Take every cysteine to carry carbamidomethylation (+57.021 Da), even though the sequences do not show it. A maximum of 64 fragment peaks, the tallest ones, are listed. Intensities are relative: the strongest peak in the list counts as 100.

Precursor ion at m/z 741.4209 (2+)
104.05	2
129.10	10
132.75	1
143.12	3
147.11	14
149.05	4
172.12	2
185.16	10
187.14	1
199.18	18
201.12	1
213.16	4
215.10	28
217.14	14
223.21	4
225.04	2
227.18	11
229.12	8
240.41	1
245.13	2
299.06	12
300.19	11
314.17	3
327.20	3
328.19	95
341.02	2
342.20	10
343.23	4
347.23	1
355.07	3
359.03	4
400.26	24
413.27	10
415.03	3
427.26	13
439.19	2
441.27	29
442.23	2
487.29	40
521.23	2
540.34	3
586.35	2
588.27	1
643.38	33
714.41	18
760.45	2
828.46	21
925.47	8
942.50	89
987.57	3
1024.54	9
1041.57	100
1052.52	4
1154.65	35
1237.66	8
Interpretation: VDIIVNNAGVSGPVK (prob. 99%)
Mods: none
Chemical formula: C65H112N18O21
Precursor mass error: +1.6 ppm
Matched intensity: 87%
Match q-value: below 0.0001
Source protein: Glucose/ribitol dehydrogenase family protein (sdr-1, A0A060HH82)
Residues: 94-108
Species: Nitrososphaera viennensis
Assigned peaks: 1041.57 (y11), 328.19 (b3), 942.50 (y10), 487.29 (y5), 1154.65 (y12), 643.38 (y7), 441.27 (b4), 215.10 (b2), 400.26 (y4), 828.46 (y9), 199.18 (int. II-CO), 714.41 (y8), 147.11 (y1), 227.18 (int. II), 300.19 (a3), 185.16 (int. IV-CO), 342.20 (int. DII), 413.27 (a4), 129.10 (y1-H2O), 1024.54 (y11-NH3), 925.47 (y10-NH3), 229.12 (int. DI), 343.23 (y3), 213.16 (int. IV), 540.34 (b5), 327.20 (int. IVN), 586.35 (y6), 201.12 (int. DI-CO)

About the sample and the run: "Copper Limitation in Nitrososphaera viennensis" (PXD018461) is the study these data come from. The sample was prepared from Nitrososphaera viennensis EN76. Sample conditions: strain: EN76; material: cells; treatment: copper limitation (TETA chelator); time: 13 days; extract: TRIzol protein extract. Digested with trypsin. Measurements were performed with Q Exactive Plus as the instrument. Fragment peaks have been charge-reduced to 1+ wherever their charge could be determined.